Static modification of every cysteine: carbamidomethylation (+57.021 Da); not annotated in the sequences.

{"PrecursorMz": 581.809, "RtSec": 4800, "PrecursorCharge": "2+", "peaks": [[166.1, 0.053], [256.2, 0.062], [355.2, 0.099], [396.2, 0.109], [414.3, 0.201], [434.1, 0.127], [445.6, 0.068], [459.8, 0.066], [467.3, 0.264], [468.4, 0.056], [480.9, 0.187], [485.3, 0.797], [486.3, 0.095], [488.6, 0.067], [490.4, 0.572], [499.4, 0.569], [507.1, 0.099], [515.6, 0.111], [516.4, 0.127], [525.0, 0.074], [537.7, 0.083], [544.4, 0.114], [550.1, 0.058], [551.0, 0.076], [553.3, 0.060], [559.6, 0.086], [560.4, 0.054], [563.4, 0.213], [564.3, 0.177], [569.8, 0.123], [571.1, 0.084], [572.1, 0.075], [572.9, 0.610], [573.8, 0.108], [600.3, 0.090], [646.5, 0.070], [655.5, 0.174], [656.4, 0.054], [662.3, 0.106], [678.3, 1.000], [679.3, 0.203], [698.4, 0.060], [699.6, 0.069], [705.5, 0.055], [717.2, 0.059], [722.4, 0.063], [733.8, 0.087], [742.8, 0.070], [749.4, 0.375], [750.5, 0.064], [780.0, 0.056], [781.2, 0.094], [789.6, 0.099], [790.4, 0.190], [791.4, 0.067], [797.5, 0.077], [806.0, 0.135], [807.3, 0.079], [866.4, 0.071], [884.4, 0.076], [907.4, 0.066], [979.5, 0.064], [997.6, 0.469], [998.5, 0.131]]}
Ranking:
1. ALASAAPSQSIF [99%]
Modifications: none; Chemical formula: C52H83N13O17; Monoisotopic mass: 1161.6030 Da; Matched intensity: 51%; Bond coverage: 6 of 11; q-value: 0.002; From protein: Plasma serine protease inhibitor (SERPINA5, P05154); Observed mass: 1161.603 Da; Specificity: one end was not made by the enzyme; Order taken from the database: A1-A3, S4-A5, P7-Q9
Annotated peaks: 166.1: y1, 678.3: y6, 749.4: y7, 907.4: y9, 256.2: b3, 414.3: b5, 485.3: b6, 797.5: b9, 884.4: b10, 997.6: b11, 563.4: y5-18, 396.2: b5-18, 467.3: b6-18, 866.4: b10-18, 979.5: b11-18, 572.9: parent-18^2+, 468.4: b6-18 13C, 486.3: b6 13C, 679.3: y6 13C, 750.5: y7 13C, 998.5: b11 13C

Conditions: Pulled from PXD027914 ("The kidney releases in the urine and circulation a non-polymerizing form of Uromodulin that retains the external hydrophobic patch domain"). Source species: Homo sapiens. The sample: method: Orbitrap Fusion Lumos, chymotrypsin digest, CID. The enzyme used for digestion was chymotrypsin. Fragmentation used: CID. MS2 resolution: low (0.5 m/z tolerance).